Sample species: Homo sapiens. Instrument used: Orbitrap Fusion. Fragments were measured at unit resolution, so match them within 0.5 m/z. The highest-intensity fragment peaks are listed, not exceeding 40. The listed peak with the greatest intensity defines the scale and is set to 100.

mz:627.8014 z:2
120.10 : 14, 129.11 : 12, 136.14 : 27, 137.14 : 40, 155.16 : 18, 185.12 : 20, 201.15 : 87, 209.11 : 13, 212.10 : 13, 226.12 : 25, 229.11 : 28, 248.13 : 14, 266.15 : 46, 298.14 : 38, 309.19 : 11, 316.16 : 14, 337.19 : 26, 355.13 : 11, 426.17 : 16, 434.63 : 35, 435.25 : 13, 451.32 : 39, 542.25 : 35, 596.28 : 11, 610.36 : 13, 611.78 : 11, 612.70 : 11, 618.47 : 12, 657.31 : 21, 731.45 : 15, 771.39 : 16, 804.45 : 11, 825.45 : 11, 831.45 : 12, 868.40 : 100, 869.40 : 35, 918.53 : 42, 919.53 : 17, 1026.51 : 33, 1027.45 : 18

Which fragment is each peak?
y8+ (868.40) | a2+ (201.15) | b3-H2O+ (298.14) | y8++ (434.63) | y5+ (542.25) | y8+ M+1 (869.40) | y10+ (1026.51) | b2+ (229.11) | y6+ (657.31) | y1+ (185.12) | y10+ M+1 (1027.45) | y7+ (771.39) | b3+ (316.16) | b2-NH3+ (212.10)

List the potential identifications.
#1 DISAPNDGTAQR[Label:13C(6)15N(4)] 0.99

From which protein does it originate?
Tyrosyl-DNA phosphodiesterase 1 (TDP1, Q9NUW8), residues 115 to 126.

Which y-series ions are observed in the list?
y1, y5, y6, y7, y8 and y10.